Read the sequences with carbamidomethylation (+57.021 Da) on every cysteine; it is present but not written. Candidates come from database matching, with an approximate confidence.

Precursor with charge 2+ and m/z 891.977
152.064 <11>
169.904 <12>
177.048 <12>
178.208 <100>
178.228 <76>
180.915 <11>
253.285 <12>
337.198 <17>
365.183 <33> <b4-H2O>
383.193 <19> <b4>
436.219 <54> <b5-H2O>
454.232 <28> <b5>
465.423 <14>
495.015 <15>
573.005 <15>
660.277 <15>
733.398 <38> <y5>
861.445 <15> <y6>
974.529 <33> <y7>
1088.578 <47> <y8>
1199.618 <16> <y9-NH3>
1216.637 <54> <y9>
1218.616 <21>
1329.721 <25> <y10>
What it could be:
  (pyro)-QVATALQNLQTK(gg)TNR 0.99
Mods: cyclisation to pyroglutamate on the N-terminus and a diglycine remnant of ubiquitin on K12
Elemental formula: C74H127N25O26
Theoretical neutral mass: 1781.9384 Da
Matched intensity: 52%
Backbone bonds with an ion: 7 of 14

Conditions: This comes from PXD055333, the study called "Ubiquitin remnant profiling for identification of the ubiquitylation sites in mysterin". Sample organism: Homo sapiens. Sample details: strain: HEK293T; material: cells; genotype: mysterin RING finger and ATPase mutant (H4014N/K2426A/K2775A) overexpression; extract: K-ε-GG ubiquitin remnant peptide enrichment. Proteolysis was carried out with trypsin. Mass spectrometer Orbitrap Fusion Lumos, fragmentation HCD.